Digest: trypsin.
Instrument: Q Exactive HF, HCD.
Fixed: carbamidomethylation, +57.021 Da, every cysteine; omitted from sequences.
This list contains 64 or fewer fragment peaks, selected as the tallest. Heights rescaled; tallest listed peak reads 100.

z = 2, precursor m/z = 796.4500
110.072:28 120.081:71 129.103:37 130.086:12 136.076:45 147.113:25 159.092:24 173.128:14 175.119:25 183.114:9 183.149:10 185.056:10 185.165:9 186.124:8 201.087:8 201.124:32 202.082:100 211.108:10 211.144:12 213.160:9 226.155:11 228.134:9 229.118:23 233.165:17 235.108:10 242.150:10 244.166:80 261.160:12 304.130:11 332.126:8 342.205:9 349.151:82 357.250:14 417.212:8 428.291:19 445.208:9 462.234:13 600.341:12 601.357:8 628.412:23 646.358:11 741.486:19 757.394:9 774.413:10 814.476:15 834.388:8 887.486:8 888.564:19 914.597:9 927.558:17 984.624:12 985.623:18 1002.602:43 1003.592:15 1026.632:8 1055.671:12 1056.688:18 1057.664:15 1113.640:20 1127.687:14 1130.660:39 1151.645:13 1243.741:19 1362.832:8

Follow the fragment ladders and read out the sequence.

The precursor ion at m/z 796.4500 carries charge 2+, so its neutral mass is 1590.885 Da.

y ladder (C-terminus first), start = water + proton (19.018):
y1 147.113: +128.095 = K
y2 244.166: +97.053 = P
y3 357.250: +113.084 = L/I
y4 428.291: +71.041 = A
y6 628.412: +200.121 = perhaps L/I + S, or T + V (order unknown)
y7 741.486: +113.074 = L/I
y8 888.564: +147.078 = F
y9 1002.602: +114.038 = N
y10 1130.660: +128.058 = Q
y11 1243.741: +113.081 = L/I
Taking the last y ion from MH+ leaves 348.15 = a stretch of undetermined residues

The b series is read from the N-terminus and starts from a proton (1.007):
b2 202.082: +201.075 = perhaps N + S (order unknown)
b3 349.151: +147.069 = F
b4 462.234: +113.083 = L/I

So far the sequence reads {201.075}FLQNFL{200.121}ALPK, with masses in place of the unread parts. Each L may be isoleucine.

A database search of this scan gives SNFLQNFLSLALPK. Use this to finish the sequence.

The gap of 201.075 is SN, calculated 201.075.
The gap of 200.121 is SL, calculated 200.116.
The peptide's calculated mass is 1590.877 Da.

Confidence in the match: 99%
Peaks accounted for:
120.08	imm(F)
129.10	y1-H2O
130.09	y1-NH3
147.11	y1
173.13	internal-LS-CO
183.11	internal-LS-H2O
183.15	internal-LP-CO
185.06	b2-NH3
201.12	internal-LS
202.08	b2
211.14	internal-LP
226.16	y2-H2O
233.17	internal-FL-CO
242.15	internal-LQ
244.17	y2
261.16	internal-FL
332.13	b3-NH3
349.15	b3
357.25	y3
428.29	y4
445.21	b4-NH3
462.23	b4
628.41	y6
741.49	y7
834.39	b7-NH3
888.56	y8
1002.60	y9
1113.64	y10-NH3
1130.66	y10
1243.74	y11